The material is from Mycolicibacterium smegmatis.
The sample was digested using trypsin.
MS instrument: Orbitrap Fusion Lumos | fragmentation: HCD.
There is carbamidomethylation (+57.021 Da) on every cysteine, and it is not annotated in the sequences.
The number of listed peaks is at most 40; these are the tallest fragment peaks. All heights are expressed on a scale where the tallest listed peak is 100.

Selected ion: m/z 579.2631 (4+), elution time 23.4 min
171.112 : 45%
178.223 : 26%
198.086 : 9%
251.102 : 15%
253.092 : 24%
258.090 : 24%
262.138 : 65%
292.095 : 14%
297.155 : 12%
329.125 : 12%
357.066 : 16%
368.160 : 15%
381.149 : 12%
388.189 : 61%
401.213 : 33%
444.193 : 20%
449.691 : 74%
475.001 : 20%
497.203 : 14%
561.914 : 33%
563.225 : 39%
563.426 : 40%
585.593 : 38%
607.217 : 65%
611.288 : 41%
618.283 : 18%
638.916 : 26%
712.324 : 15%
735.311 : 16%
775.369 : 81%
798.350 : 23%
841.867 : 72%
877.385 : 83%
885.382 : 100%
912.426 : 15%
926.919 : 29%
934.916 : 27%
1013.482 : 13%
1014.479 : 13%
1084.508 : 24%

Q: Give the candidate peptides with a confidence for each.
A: VAGSM[+15.9949]VASGDMAHATHPNYPER (99%)

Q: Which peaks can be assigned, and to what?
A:
171.112	b2
292.095	int GSM[+15.9949]
297.155	b4-H2O
388.189	y6 2+
401.213	y3
444.193	b5-H2O
611.288	y10 2+
618.283	y17 3+
712.324	y12 2+
775.369	y6
798.350	y14 2+
841.867	y15 2+
877.385	y16 2+
912.426	y7
926.919	y17 2+
1013.482	y8
1014.479	y8 M+1
1084.508	y9

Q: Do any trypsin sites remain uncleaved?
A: Count: 0.

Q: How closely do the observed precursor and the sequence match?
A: Expected m/z 579.2639; deviation -1.4 ppm.

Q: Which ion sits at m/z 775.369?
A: The ion at m/z 775.369 is y6, corresponding to the last 6 residues (PNYPER), charge 1+.